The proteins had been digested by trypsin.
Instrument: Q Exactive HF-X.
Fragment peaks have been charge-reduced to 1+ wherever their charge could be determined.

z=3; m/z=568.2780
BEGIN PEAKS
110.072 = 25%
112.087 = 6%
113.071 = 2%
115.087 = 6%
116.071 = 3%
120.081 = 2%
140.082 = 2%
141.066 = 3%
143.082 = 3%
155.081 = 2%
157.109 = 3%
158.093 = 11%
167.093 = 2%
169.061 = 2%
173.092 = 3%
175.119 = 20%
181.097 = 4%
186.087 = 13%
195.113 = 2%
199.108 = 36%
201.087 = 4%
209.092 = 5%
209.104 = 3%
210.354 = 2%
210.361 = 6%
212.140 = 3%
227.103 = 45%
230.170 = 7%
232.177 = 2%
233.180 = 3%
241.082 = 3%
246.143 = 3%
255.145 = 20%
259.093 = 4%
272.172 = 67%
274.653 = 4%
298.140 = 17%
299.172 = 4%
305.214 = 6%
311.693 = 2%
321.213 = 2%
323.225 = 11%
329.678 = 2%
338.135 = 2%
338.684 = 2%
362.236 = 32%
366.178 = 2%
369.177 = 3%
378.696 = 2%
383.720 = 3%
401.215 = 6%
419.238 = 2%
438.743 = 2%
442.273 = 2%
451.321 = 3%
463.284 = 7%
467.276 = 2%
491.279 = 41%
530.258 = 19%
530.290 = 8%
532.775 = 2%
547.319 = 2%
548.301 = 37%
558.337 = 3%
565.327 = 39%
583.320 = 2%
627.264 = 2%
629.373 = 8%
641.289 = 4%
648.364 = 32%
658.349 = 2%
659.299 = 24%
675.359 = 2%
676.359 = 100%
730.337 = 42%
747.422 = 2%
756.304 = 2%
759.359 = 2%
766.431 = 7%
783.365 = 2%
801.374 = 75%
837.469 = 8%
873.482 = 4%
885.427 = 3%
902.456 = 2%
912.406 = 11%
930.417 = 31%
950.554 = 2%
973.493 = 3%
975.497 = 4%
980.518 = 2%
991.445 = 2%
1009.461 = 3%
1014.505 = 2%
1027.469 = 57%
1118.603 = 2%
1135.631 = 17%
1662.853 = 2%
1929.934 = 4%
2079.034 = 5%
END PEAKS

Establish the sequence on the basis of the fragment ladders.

In neutral form, the 3+ precursor at m/z 568.2780 has a mass of 1701.812 Da.

y series, read from the C-terminus, beginning at water plus a proton (19.018):
y1 175.119: +156.101 = R
y2 272.172: +97.053 = P
y3 401.215: +129.043 = E
y4 530.258: +129.043 = E
y5 659.299: +129.041 = E
y6 730.337: +71.038 = A
y7 801.374: +71.037 = A
y8 930.417: +129.043 = E
y9 1027.469: +97.052 = P
Beyond the last y ion, up to the whole peptide (MH+): 675.35 = an unread stretch

b series read N-terminus first; origin at a proton (1.007):
b1 362.236: +361.229 = G with the terminal +304.21
b2 491.279: +129.043 = E
b3 548.301: +57.022 = G
b4 676.359: +128.058 = Q
b6 902.456: +226.097 = a gap consistent with E + P
b7 973.493: +71.037 = A

The spectrum is assigned to [+304.2071]-GEGQPEAAEEEPR, calculated mass 1701.813 Da.

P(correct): 99%
Peak annotations: 112.087 [immonium R-NH3]; 115.087 [internal AA-CO]; 143.082 [internal AA]; 157.109 [y1-H2O]; 158.093 [y1-NH3]; 173.092 [internal EA-CO]; 175.119 [y1]; 186.087 [internal GQ]; 199.108 [internal PE-CO]; 201.087 [internal EA]; 209.092 [internal PE-H2O]; 227.103 [internal PE]; 241.082 [internal EE-H2O]; 255.145 [y2-NH3]; 259.093 [internal EE]; 272.172 [y2]; 298.140 [internal PEA]; 305.214 [tag ion]; 362.236 [b1]; 369.177 [internal PEAA]; 401.215 [y3]; 463.284 [a2]; 491.279 [b2]; 530.258 [y4]; 530.290 [b3-H2O]; 548.301 [b3]; 627.264 [internal PEAAEE]; 641.289 [y5-H2O]; 648.364 [a4]; 658.349 [b4-H2O]; 659.299 [y5]; 676.359 [b4]; 730.337 [y6]; 783.365 [y7-H2O]; 801.374 [y7]; 885.427 [b6-NH3]; 902.456 [b6]; 912.406 [y8-H2O]; 930.417 [y8]; 973.493 [b7]; 1009.461 [y9-H2O]; 1027.469 [y9]